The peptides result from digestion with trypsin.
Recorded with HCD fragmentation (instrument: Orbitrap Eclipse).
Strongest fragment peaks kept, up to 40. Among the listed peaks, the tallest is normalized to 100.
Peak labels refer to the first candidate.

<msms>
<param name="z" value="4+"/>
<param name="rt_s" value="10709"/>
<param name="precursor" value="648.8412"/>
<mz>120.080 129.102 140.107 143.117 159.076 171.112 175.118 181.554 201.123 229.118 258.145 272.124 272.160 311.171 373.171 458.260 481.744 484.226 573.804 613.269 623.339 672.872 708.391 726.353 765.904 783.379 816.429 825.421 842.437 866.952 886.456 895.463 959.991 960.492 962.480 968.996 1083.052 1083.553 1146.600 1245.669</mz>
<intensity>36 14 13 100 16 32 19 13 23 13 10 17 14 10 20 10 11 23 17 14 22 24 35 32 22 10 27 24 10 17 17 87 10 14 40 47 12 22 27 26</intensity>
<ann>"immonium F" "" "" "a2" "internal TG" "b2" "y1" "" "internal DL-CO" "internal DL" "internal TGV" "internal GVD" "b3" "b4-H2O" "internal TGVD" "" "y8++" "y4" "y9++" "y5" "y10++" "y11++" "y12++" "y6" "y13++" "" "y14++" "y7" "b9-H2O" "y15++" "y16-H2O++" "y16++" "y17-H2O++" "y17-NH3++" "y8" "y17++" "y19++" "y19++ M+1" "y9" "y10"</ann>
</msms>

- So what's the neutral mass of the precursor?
  Neutral mass = 4 × (m/z − 1.00728) = 2591.336 Da.

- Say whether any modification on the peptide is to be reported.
  Yes. What should be reported: propionylation on K16.

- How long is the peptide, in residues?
  Length: 24 residues.

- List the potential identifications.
  GITGVDLFGTTDAVVK[+56.0262]HVLEGHDR
How sure: very likely

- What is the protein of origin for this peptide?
  Coatomer subunit alpha (COPA, P53621, Homo sapiens), residues 183 to 206.

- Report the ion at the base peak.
  m/z 143.117 is due to a2, that is, the first 2 residues (GI), charge 1+, minus CO.

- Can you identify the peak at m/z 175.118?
  The m/z 175.118 peak is y1, meaning the last residue (R), charge 1+.